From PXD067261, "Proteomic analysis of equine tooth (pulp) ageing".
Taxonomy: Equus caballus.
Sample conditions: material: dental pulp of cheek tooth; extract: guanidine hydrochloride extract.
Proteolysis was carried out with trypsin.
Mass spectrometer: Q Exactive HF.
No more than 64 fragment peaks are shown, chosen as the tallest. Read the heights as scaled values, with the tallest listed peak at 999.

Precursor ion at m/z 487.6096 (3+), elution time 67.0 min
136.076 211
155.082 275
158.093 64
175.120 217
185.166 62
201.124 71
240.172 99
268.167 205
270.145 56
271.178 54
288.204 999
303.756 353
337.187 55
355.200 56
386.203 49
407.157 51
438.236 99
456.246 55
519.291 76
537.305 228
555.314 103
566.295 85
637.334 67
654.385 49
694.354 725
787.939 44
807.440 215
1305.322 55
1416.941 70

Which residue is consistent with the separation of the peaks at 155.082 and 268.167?
The gap comes to 113.085. The residue that fits is leucine or isoleucine (L/I), residue mass 113.084.

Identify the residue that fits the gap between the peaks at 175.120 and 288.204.
The gap comes to 113.084. The residue that fits is leucine or isoleucine (L/I), residue mass 113.084.

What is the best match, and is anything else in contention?
- PGISTVVLGAYDLR, confident

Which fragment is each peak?
175.120: y1, 288.204: y2, 566.295: y4, 637.334: y5, 694.354: y6, 807.440: y7, 155.082: b2, 268.167: b3, 355.200: b4, 456.246: b5, 555.314: b6, 654.385: b7, 158.093: y1-NH3, 271.178: y2-NH3, 386.203: y3-NH3, 337.187: b4-H2O, 438.236: b5-H2O, 537.305: b6-H2O, 240.172: a3, 201.124: int. IS, 407.157: int. GAYD, 136.076: imm Y

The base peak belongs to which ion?
m/z 288.204 = y2; the last 2 residues (LR), charge 1+.